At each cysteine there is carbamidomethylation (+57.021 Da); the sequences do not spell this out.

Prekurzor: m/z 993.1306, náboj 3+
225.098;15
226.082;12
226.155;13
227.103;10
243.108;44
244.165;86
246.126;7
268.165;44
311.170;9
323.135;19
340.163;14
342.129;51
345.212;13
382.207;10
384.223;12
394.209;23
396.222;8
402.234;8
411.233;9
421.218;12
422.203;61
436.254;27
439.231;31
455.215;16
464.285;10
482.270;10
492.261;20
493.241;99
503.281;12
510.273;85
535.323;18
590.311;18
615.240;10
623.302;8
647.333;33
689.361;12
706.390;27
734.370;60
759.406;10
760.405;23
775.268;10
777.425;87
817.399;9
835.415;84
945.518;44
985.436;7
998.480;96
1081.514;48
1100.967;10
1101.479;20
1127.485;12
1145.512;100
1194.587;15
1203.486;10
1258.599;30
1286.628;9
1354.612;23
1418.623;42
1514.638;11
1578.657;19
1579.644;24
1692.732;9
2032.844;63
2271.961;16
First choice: QNPVAPVAPAPEDLCCIM[+15.9949]YTSGSTGTPK, 99%
Molecular formula: C126H201N33O44S3; Theoretical neutral mass: 2976.3667 Da; Error: +1.1 ppm; Matched intensity: 91%; Backbone bonds with an ion: 21 of 27; Source protein: AMP-dependent synthetase/ligase domain-containing protein (SMACR_01764, A0A8S9A0U6); Protein positions: 258-285; Taxon: Sordaria macrospora; Observed mass: 2976.370 Da
Peak labels:
* 1145.51 = y11
* 493.24 = b5-NH3
* 998.48 = y10
* 777.43 = b8
* 244.17 = y2
* 510.27 = b5
* 835.42 = y9
* 2032.84 = y18
* 422.20 = b4-NH3
* 734.37 = y8
* 342.13 = internal PED
* 1081.51 = y11-CH4SO
* 268.17 = internal PVA
* 945.52 = b10
* 243.11 = b2
* 1418.62 = y13
* 647.33 = y7
* 439.23 = b4
* 1258.60 = y12
* 436.25 = internal PVAPA
* 706.39 = b7
* 760.41 = b8-NH3
* 492.26 = b5-H2O
* 323.14 = b3-NH3
* 1578.66 = y14
* 590.31 = y6
* 535.32 = internal PVAPVA
* 2271.96 = y21
* 455.22 = internal PEDL
* 225.10 = b2-H2O
* 340.16 = b3
* 345.21 = y3
* 226.16 = y2-H2O
* 421.22 = b4-H2O
* 503.28 = y5
* 384.22 = y4-H2O
* 1127.49 = y11-H2O
* 226.08 = b2-NH3
* 689.36 = b7-NH3
* 464.29 = internal PVAPV
* 482.27 = a5
* 227.10 = internal PE
* 1100.97 = y20++
* 382.21 = internal NPVA
* 775.27 = internal PEDLCC
* 615.24 = internal PEDLC
* 759.41 = b8-H2O
* 817.40 = y9-H2O
* 1286.63 = b13
* 311.17 = internal NPV
* 411.23 = a4
* 402.23 = y4
* 623.30 = internal PAPEDL

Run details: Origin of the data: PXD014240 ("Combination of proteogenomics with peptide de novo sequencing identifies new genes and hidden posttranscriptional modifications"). Organism(s): Sordaria macrospora. The protein sample was treated with trypsin for digestion.